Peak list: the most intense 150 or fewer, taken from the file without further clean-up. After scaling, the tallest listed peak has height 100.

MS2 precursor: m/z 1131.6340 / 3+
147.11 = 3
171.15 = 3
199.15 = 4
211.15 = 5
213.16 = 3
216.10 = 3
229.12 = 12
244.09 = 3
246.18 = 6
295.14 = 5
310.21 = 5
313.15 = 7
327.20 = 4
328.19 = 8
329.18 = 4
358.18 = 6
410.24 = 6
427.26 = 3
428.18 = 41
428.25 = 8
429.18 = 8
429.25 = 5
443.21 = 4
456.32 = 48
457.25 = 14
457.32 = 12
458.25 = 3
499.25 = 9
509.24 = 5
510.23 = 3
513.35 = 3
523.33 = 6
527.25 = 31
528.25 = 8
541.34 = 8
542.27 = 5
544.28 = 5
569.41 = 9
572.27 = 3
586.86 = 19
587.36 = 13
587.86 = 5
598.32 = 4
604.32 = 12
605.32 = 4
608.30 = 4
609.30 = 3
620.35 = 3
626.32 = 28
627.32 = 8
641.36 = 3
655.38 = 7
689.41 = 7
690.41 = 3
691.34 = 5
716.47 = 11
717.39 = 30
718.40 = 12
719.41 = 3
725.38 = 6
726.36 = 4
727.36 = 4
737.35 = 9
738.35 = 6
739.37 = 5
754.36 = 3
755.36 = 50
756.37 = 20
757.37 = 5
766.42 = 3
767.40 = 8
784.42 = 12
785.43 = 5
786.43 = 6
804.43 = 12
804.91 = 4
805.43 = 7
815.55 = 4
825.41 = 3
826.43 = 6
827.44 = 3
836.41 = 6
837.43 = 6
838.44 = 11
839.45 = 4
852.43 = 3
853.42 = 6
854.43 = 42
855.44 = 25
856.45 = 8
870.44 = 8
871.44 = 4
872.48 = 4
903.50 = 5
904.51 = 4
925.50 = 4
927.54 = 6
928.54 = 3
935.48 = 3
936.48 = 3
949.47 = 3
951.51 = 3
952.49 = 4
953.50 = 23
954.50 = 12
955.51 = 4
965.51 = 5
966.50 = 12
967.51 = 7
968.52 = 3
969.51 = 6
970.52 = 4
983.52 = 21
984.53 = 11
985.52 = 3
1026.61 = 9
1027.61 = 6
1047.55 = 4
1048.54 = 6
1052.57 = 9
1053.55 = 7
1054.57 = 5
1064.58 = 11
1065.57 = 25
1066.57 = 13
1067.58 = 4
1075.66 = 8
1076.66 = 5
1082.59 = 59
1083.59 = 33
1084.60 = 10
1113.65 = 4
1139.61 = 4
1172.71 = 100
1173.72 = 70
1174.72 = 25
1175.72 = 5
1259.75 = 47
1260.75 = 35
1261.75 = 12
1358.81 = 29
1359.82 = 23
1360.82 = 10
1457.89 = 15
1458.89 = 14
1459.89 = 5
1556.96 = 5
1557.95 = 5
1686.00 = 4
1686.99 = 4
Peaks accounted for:
mz,ion
147.11,y1
171.15,VV-28 internal
199.15,VV internal
211.15,LP internal
213.16,b2
216.10,NT internal
229.12,VE internal
244.09,NE internal
246.18,y2
295.14,PSQ-18 internal
310.21,PLV internal
313.15,PSQ internal
327.20,b3
328.19,VVE internal
329.18,NTL internal
358.18,PPY internal
410.24,b4-18
427.26,VVEV internal
428.18,PSQD internal
428.25,b4
429.18,PSQD internal 13C
429.25,b4 13C
456.32,y4
457.25,PPYV internal
457.32,y4 13C
458.25,PPYV internal 13C
513.35,a5
523.33,b5-18
527.25,PSQDV internal
528.25,PSQDV internal 13C
541.34,b5
569.41,y5
586.86,y10(2+)
587.36,y10(2+) 13C
587.86,y10(2+) 13C2
604.32,PPYVF internal
605.32,PPYVF internal 13C
620.35,PYVFL internal
626.32,PSQDVV internal
627.32,PSQDVV internal 13C
655.38,b6
716.47,y6
766.42,b7-18
767.40,b7-17
784.42,b7
785.43,b7 13C
838.44,b8-17
839.45,b8-17 13C
965.51,b9-18
966.50,b9-17
967.51,b9-17 13C
968.52,b9-17 13C2
983.52,b9
984.53,b9 13C
985.52,b9 13C2
1064.58,b10-18
1065.57,b10-17
1066.57,b10-17 13C
1067.58,b10-17 13C2
1075.66,y9
1076.66,y9 13C
1082.59,b10
1083.59,b10 13C
1084.60,b10 13C2
1172.71,y10
1173.72,y10 13C
1174.72,y10 13C2
1175.72,y10 13C3
1259.75,y11
1260.75,y11 13C
1261.75,y11 13C2
1358.81,y12
1359.82,y12 13C
1360.82,y12 13C2
1457.89,y13
1458.89,y13 13C
1459.89,y13 13C2
1556.96,y14
1686.00,y15
1686.99,y15 13C
Best candidate: IVNTLNEAQVPSQDVVEVVVSPPYVFLPLVK (prob. 99%)
Monoisotopic mass: 3391.8643 Da
Error: +4.7 ppm
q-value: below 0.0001
Protein: Triosephosphate isomerase, cytosolic (CTIMC, P48491)
Position in protein: 23-53
Taxon: Arabidopsis thaliana
Measured neutral mass: 3391.880 Da
Order taken from the database: I1-V2, A8-Q9, P11-V16, P23-V25, P28-L29

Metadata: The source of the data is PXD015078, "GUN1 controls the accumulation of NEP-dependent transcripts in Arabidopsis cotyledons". Organism: Arabidopsis thaliana. Experimental condition: strain: Col-0; genotype: wild type; material: seedlings (cotyledons); treatment: lincomycin; time: 6 days after sowing; extract: soluble protein fraction. The protein sample was treated with trypsin for digestion. The data come from Q Exactive.